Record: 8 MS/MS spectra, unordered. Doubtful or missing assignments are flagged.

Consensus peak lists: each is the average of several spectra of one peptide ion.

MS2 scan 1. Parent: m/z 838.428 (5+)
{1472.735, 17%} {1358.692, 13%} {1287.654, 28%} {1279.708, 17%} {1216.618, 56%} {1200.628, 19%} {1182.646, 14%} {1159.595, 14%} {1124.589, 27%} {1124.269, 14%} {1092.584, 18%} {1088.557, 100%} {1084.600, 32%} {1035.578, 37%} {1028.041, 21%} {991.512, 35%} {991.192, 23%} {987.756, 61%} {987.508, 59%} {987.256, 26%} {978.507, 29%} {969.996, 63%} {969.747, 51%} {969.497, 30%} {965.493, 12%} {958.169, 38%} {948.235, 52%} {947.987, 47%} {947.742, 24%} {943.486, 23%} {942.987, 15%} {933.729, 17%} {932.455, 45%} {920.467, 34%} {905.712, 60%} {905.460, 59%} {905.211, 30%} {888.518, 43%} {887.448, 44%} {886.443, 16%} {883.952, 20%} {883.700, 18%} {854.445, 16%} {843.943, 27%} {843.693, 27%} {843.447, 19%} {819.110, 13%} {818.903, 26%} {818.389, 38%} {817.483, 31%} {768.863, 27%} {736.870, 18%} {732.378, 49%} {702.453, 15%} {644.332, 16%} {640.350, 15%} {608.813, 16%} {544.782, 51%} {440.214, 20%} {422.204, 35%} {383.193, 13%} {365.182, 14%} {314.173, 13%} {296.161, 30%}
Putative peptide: ELASGLSC[Carbamidomethyl]PVGFKN[Deamidated]GTDGTIKVAIDAINAAGAPHC[Carbamidomethyl]FLSVTK (90%)
Molecular formula: C183H295N49O59S2; Calculated monoisotopic mass: 4187.1031 Da; Protein: Phospho-2-dehydro-3-deoxyheptonate aldolase, Phe-sensitive (aroG, P0AB91)
Peaks accounted for: 854.445 y7, 991.512 y8 +H, 1088.557 y9 +P, 544.782 y9++, 1159.595 y10 +A, 1216.618 y11 +G, 608.813 y11++, 1287.654 y12 +A, 644.332 y12++, 1358.692 y13 +A, 1472.735 y14 +N, 736.870 y14++, 886.443 y17++ +DAI, 942.987 y18++ +I, 978.507 y19++ +A, 1028.041 y20++ +V, 314.173 b3 +ELA, 969.497 y19-H2O++, 969.996 y19-NH3++, 296.161 b3-H2O, 383.193 b4-H2O, 440.214 b5-H2O, 943.486 y18++ isotope

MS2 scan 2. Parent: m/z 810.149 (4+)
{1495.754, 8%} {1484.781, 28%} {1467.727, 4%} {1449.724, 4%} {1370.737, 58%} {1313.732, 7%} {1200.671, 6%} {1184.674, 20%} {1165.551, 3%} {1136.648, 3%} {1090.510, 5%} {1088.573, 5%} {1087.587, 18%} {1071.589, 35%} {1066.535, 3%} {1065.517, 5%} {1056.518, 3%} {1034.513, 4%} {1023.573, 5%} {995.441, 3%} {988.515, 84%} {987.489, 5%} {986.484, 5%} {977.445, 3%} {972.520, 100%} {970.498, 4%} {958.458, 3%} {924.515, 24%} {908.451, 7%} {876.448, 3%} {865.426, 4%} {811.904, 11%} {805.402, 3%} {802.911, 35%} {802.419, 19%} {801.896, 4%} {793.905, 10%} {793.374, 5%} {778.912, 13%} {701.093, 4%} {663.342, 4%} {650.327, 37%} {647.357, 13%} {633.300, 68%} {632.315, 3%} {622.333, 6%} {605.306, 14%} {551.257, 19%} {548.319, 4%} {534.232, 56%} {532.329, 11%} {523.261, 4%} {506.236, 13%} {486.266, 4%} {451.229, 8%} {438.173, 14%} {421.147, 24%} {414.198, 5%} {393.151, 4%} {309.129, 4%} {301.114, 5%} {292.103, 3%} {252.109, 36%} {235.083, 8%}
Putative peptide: ELSAEGFNFIGTGVSGGEEGALKGPSIM[Oxidation]PGGQK (90%)
Molecular formula: C140H221N37O49S; Calculated monoisotopic mass: 3236.5660 Da; Protein: 6-phosphogluconate dehydrogenase, decarboxylating (gnd, P00350)
Peaks accounted for: 486.266 y5, 633.300 y6 +M[Oxidation], 987.489 y10, 908.451 y19++, 986.484 y21++ +GV, 1065.517 y23++ +GT, 995.441 b9, 1165.551 b11 +IG, 876.448 y19-CH4SO++, 1056.518 y23-H2O++, 977.445 b9-H2O, 1090.510 b10-H2O

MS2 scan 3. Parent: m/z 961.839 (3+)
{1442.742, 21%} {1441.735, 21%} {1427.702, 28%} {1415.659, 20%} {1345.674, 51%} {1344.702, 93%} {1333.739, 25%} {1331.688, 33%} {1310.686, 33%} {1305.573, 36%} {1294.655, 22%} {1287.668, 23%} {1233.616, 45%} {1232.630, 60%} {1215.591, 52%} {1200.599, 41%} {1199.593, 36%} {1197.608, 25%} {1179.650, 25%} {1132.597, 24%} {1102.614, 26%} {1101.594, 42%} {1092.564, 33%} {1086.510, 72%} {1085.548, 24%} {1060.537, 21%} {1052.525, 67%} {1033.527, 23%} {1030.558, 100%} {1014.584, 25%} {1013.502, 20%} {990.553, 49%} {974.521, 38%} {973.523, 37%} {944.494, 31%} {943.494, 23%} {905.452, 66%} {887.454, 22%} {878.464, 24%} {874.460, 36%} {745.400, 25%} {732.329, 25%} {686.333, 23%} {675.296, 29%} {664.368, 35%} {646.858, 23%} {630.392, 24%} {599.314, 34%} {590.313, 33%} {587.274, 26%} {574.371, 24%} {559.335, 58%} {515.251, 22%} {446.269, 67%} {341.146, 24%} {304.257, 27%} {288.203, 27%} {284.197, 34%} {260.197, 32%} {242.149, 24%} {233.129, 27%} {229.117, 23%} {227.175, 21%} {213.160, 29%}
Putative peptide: E[Glu->pyro-Glu]RINQLLNESLM[Oxidation]LVTALNTHIGYDK (85%); none of these (15%)
Molecular formula: C126H207N35O40S; Calculated monoisotopic mass: 2882.4960 Da; Protein: Fumarate hydratase class II (fumC, P05042)
Peaks accounted for: 1060.537 y9, 1232.630 y11 +TA, 1331.688 y12 +V, 1092.564 b9, 1179.650 b10 +S, 590.313 b10++, 646.858 b11++ +L, 1215.591 y11-NH3, 1427.702 y13-NH3, 887.454 y16-H2O++, 1233.616 y11 isotope

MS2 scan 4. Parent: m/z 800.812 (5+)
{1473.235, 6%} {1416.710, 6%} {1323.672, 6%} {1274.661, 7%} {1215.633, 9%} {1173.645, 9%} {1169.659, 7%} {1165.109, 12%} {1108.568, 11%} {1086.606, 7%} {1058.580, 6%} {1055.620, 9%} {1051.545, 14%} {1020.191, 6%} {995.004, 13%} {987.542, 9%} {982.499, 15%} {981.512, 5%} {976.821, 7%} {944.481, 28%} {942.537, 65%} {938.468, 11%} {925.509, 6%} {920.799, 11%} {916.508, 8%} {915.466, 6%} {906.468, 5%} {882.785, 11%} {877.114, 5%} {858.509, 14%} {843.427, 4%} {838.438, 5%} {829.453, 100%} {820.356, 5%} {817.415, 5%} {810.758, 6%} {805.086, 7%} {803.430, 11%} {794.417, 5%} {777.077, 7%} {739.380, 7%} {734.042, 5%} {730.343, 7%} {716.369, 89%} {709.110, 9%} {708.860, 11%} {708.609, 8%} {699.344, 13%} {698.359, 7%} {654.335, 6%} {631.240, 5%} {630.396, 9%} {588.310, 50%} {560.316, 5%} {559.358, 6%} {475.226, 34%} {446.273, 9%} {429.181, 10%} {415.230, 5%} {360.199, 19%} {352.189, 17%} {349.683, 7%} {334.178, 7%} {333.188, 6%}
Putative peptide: DYSQYYRTIEELQN[Deamidated]KILTATVDNANILLQIDNAR (60%); DYSQYYRTIEELQNKILTATVDN[Deamidated]ANILLQIDNAR (25%); none of these (15%)
Peaks accounted for for the first candidate: 360.199 y3 +NAR, 475.226 y4 +D, 588.310 y5 +I, 716.369 y6 +Q, 829.453 y7 +L, 415.230 y7++, 942.537 y8 +L, 1055.620 y9 +I, 1169.659 y10 +N, 1323.672 b22++, 882.785 b22+++, 920.799 b23+++ +N, 944.481 b24+++ +A, 1473.235 b25++ +N, 982.499 b25+++, 1020.191 b26+++ +I, 698.359 y6-H2O, 699.344 y6-NH3, 349.683 y6-H2O++, 925.509 y8-NH3

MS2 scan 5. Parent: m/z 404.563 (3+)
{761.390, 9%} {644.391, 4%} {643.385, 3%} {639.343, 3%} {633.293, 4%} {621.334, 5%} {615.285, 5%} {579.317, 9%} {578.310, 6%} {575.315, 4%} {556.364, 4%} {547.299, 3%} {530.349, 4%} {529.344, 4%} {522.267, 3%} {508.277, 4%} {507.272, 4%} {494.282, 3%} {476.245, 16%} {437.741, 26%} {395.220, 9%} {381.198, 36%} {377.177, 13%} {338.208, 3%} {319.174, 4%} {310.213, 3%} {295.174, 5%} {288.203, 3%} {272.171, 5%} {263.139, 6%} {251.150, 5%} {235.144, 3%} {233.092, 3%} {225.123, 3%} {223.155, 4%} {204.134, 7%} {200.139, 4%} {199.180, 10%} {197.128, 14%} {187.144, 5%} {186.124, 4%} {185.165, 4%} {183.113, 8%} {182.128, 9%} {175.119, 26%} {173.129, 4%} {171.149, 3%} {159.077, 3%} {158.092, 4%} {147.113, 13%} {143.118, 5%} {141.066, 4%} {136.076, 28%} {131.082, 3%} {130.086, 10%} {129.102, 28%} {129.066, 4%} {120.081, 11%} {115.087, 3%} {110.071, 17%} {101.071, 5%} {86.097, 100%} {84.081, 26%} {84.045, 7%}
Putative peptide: E[Glu->pyro-Glu]LIIGDRQTGK (99%)
Molecular formula: C52H90N16O17; Calculated monoisotopic mass: 1210.6670 Da; Protein: ATP synthase subunit alpha (atpA, P0ABB0)
Peaks accounted for: 147.113 y1 +K, 204.134 y2 +G, 295.174 y5++ +RQT, 761.390 y7 +GD, 381.198 y7++, 437.741 y8++ +I, 494.282 y9++ +I, 225.123 b2 +E[Glu->pyro-Glu]L, 338.208 b3 +I, 129.102 y1-H2O, 130.086 y1-NH3, 186.124 y2-H2O, 84.045 a1, 197.128 a2, 310.213 a3, 131.082 TG-CO internal, 141.066 TG-H2O internal, 159.077 TG internal, 84.081 immonium K-NH3, 86.097 immonium L/I, 101.071 immonium Q

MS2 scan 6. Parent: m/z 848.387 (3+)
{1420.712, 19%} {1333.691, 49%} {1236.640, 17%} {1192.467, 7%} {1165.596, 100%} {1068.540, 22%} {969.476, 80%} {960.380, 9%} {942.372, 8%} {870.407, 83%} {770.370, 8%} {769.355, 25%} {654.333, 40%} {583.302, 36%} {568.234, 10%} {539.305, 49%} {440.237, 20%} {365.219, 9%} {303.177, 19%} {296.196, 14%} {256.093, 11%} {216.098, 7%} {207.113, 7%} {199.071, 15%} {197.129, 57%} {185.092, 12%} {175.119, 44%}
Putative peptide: DTGPN[Deamidated]TGGMGAYSPAPVVTDDVHQR (99%)
Molecular formula: C106H163N31O40S; Calculated monoisotopic mass: 2542.1394 Da; Protein: Phosphoribosylamine--glycine ligase (purD, P15640)
Peaks accounted for: 175.119 y1 +R, 303.177 y2 +Q, 440.237 y3 +H, 539.305 y4 +V, 654.333 y5 +D, 769.355 y6 +D, 870.407 y7 +T, 969.476 y8 +V, 1068.540 y9 +V, 1165.596 y10 +P, 583.302 y10++, 1236.640 y11 +A, 1333.691 y12 +P, 1420.712 y13 +S, 960.380 b11, 199.071 b2-H2O, 256.093 b3-H2O, 942.372 b11-H2O, 1192.467 b13-H2O, 185.092 SP internal, 197.129 PV internal, 216.098 TGG internal, 296.196 PVV internal, 365.219 PAPV internal, 770.370 y6 isotope

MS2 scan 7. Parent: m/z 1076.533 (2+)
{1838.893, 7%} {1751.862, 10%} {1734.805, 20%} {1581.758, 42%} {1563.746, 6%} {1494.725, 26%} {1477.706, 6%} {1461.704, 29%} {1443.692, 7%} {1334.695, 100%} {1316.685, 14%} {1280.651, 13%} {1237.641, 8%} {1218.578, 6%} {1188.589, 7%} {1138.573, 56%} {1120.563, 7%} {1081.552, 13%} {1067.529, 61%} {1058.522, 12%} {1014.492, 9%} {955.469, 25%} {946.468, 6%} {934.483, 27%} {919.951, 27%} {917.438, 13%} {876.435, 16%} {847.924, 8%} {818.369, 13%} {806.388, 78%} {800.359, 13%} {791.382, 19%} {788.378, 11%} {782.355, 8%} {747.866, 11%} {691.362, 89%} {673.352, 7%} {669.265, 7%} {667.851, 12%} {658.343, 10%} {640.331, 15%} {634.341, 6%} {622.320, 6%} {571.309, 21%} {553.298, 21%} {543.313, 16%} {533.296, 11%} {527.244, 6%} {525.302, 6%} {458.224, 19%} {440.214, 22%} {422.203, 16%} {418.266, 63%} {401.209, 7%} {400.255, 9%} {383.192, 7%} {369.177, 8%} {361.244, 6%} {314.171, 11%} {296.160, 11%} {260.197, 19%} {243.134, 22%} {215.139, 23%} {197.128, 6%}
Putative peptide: ELASGLSC[Carbamidomethyl]PVGFKN[Deamidated]GTDGTIK (99%)
Molecular formula: C92H150N24O33S; Calculated monoisotopic mass: 2151.0518 Da; Protein: Phospho-2-dehydro-3-deoxyheptonate aldolase, Phe-sensitive (aroG, P0AB91)
Peaks accounted for: 260.197 y2 +IK, 361.244 y3 +T, 418.266 y4 +G, 533.296 y5 +D, 634.341 y6 +T, 691.362 y7 +G, 806.388 y8 +N[Deamidated], 934.483 y9 +K, 1081.552 y10 +F, 1138.573 y11 +G, 1237.641 y12 +V, 1334.695 y13 +P, 667.851 y13++, 1494.725 y14 +C[Carbamidomethyl], 747.866 y14++, 1581.758 y15 +S, 791.382 y15++, 847.924 y16++ +L, 1751.862 y17 +G, 876.435 y17++, 1838.893 y18 +S, 919.951 y18++, 955.469 y19++ +A, 243.134 b2 +EL, 314.171 b3 +A, 458.224 b5 +SG, 571.309 b6 +L, 658.343 b7 +S, 818.369 b8 +C[Carbamidomethyl], 1014.492 b10 +PV, 1218.578 b12 +GF, 1461.704 b14 +KN[Deamidated], 1734.805 b17 +GTD, 400.255 y4-H2O, 673.352 y7-H2O, 788.378 y8-H2O, 1120.563 y11-H2O, 1316.685 y13-H2O, 1477.706 y14-NH3, 1563.746 y15-H2O, 946.468 y19-H2O++, 296.160 b3-H2O, 383.192 b4-H2O, 440.214 b5-H2O, 553.298 b6-H2O, 640.331 b7-H2O, 800.359 b8-H2O, 1443.692 b14-H2O, 215.139 a2, 543.313 a6, 1067.529 precursor-H2O++, 197.128 PV internal

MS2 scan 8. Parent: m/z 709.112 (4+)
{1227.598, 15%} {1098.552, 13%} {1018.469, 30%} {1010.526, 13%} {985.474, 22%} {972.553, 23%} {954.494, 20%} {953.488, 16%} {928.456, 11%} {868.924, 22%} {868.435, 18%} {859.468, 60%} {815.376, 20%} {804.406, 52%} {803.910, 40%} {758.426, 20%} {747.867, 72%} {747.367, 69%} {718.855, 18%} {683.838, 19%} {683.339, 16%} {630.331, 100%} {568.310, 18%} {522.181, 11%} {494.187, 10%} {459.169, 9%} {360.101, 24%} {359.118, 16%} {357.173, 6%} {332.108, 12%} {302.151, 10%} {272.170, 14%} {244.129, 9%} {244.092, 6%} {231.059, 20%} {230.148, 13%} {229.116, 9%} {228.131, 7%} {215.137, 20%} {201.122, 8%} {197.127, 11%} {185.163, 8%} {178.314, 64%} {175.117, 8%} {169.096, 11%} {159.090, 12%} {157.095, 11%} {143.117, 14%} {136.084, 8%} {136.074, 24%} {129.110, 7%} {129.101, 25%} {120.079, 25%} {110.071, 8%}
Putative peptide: DN[Deamidated]EVDKILGLEIGADDYITKPFNPR (99%)
Molecular formula: C126H197N31O43; Calculated monoisotopic mass: 2832.4182 Da; Protein: Aerobic respiration control protein ArcA (arcA, P0A9Q1)
Peaks accounted for: 175.117 y1 +R, 272.170 y2 +P, 630.331 y5 +PFN, 758.426 y6 +K, 859.468 y7 +T, 972.553 y8 +I, 568.310 y9++ +Y, 683.339 y11++ +DD, 718.855 y12++ +A, 747.367 y13++ +G, 803.910 y14++ +I, 868.435 y15++ +E, 953.488 y17++ +GL, 231.059 b2 +DN[Deamidated], 360.101 b3 +E, 459.169 b4 +V, 815.376 b7 +DKI, 928.456 b8 +L, 985.474 b9 +G, 1098.552 b10 +L, 1227.598 b11 +E, 332.108 a3, 197.127 IT-H2O internal, 201.122 EV-CO internal, 215.137 IT internal, 229.116 EV internal, 230.148 TK internal, 244.092 GAD internal, 244.129 DK internal, 357.173 IGAD internal, 359.118 GADD internal, 120.079 immonium F, 129.110 immonium R, 136.074 immonium Y, 683.838 y11++ isotope, 747.867 y13++ isotope, 804.406 y14++ isotope, 868.924 y15++ isotope

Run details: Taxon: Escherichia coli. The method of fragmentation was HCD.